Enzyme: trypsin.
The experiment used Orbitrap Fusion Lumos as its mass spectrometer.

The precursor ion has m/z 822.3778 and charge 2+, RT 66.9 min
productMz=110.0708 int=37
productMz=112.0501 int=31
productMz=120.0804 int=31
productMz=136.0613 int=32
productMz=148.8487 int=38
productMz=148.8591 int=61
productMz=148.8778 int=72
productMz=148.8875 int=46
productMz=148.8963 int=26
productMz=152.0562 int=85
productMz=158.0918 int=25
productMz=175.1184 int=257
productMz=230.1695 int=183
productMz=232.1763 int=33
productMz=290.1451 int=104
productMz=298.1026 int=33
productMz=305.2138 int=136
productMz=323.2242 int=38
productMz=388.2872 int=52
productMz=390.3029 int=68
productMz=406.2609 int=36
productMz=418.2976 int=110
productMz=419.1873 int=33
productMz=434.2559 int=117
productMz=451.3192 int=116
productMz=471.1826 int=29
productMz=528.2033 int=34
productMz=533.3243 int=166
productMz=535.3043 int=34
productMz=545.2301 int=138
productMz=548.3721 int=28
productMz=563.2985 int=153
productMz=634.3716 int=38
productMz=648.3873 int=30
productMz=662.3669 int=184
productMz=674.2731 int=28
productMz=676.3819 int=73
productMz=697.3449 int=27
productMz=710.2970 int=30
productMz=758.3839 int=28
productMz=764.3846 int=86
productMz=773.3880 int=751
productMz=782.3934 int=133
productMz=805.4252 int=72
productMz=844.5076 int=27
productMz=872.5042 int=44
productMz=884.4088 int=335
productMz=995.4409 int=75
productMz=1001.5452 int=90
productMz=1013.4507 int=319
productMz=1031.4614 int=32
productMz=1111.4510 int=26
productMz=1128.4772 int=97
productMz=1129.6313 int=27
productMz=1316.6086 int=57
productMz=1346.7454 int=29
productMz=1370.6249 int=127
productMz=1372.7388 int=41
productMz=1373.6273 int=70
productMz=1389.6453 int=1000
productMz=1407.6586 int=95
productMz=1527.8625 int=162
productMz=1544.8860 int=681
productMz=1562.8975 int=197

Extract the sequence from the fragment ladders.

Precursor (2+) at m/z 822.3778: neutral mass 1642.741 Da.

y ladder, read from the C-terminal end, beginning with water plus a proton (19.018):
y1 175.1184: +156.1006 = R
y2 290.1451: +115.0267 = D
y3 419.1873: +129.0422 = E
Interval from the last y ion to the full peptide (MH+): 1224.56 = a gap, left open

b series, read from the N-terminus, starting from a proton (1.007):
b1 418.2976: +417.2903 = L/I with the terminal +304.21
b2 533.3243: +115.0267 = D
b3 662.3669: +129.0426 = E
b5 872.5042: +210.1373 = a mass that would fit L/I + P
b6 1001.5452: +129.0410 = E

The complement of y 419.1873 lies 224.02 from b 1001.5452: a gap, left open

Partial sequence: (tmtpro)-LDE[210.1373]E[224.02]EDR. Any L could be I.

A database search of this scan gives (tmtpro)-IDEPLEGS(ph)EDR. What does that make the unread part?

210.1373: PL, 210.137 by calculation
224.02: GS(ph), 224.020 by calculation
The peptide's calculated mass is 1642.741 Da.

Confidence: 99%
Matched peaks: y1-NH3 (158.09), y1 (175.12), y2 (290.15), intact tag (305.21), a1 (390.30), b1 (418.30), y3 (419.19), b2 (533.32), y5-H3PO4 (545.23), a3 (634.37), b3 (662.37), y6-H3PO4 (674.27), prec-H3PO4^2+ (773.39), a5 (844.51), b5 (872.50), y8-H3PO4 (884.41), b6 (1001.55), y9-H3PO4 (1013.45), y10-H3PO4 (1128.48)